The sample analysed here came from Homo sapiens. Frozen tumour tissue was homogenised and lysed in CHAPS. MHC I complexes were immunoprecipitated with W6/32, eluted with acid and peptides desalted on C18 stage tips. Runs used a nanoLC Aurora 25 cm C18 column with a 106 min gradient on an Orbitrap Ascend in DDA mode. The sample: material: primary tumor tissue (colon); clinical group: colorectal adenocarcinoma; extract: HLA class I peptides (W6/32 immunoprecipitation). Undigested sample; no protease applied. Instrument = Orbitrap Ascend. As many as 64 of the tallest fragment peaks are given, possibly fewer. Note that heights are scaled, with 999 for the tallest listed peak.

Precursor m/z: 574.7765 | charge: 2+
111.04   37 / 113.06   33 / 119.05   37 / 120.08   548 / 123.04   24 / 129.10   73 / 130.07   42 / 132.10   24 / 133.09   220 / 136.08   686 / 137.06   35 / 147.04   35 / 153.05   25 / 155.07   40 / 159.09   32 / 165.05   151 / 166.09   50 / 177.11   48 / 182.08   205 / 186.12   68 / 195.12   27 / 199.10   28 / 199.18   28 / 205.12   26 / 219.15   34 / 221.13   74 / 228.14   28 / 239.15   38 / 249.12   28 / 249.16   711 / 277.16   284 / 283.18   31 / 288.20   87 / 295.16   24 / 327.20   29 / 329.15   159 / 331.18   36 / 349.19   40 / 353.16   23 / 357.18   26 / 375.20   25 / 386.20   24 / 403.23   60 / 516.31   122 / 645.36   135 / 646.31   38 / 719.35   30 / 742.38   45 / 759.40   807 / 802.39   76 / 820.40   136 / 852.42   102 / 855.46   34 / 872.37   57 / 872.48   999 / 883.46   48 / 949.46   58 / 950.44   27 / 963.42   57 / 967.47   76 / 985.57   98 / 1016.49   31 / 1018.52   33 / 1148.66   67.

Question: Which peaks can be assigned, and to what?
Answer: 182.08 (y1 +Y) | 329.15 (y2 +F) | 963.42 (y7) | 186.12 (b2 +GK) | 349.19 (b3 +Y) | 719.35 (b6 +PSW) | 820.40 (b7 +T) | 967.47 (b8 +F) | 331.18 (b3-H2O) | 802.39 (b7-H2O) | 949.46 (b8-H2O) | 950.44 (b8-NH3) | 120.08 (F immonium) | 136.08 (Y immonium) | 159.09 (W immonium)

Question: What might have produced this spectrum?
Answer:
#1 GKYPSWTFY | 99%
Probable co-eluting peptide: YLINEIDRI, 2+, precursor 574.82. Ions: 132.10 (y1) | 277.16 (b2) | 288.20 (y2) | 403.23 (y3) | 516.31 (y4) | 645.36 (y5) | 759.40 (y6) | 872.48 (y7) | 985.57 (y8)